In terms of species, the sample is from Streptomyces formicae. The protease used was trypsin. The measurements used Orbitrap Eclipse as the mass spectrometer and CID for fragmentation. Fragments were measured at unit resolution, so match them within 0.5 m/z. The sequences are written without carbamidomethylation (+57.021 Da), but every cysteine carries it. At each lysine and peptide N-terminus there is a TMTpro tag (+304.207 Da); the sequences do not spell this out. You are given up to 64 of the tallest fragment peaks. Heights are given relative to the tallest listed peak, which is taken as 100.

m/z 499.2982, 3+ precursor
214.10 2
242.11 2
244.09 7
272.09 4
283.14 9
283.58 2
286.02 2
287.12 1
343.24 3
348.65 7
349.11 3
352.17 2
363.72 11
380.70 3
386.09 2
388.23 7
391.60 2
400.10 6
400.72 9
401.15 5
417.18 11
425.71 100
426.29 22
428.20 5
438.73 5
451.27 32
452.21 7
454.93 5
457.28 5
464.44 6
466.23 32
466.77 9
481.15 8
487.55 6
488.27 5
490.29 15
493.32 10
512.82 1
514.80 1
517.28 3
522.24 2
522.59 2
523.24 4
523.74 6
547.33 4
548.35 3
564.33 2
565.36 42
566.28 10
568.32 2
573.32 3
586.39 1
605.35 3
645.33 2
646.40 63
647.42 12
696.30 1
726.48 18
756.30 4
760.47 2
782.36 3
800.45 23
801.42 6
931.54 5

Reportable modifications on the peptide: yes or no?
Nope.

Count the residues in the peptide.
8 residues in total.

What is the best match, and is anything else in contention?
VLEPGMNK - 99%

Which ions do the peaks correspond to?
283.14 -> y2++, 363.72 -> b4-H2O++ or b4-NH3++, 400.72 -> b5++, 417.18 -> y5-NH3++ or y5-H2O++, 425.71 -> y5++, 451.27 -> y1, 452.21 -> y1 isotope, 466.23 -> b6++, 481.15 -> y6-H2O++, 490.29 -> y6++, 493.32 -> p-H2O+++, 517.28 -> b2, 523.24 -> b7++, 565.36 -> y2, 566.28 -> y2 isotope, 646.40 -> b3, 647.42 -> b3 isotope, 800.45 -> b5, 801.42 -> b5 isotope, 931.54 -> b6

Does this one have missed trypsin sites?
No.

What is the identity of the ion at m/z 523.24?
m/z 523.24 represents b7++, namely the first 7 residues (VLEPGMN), charge 2+.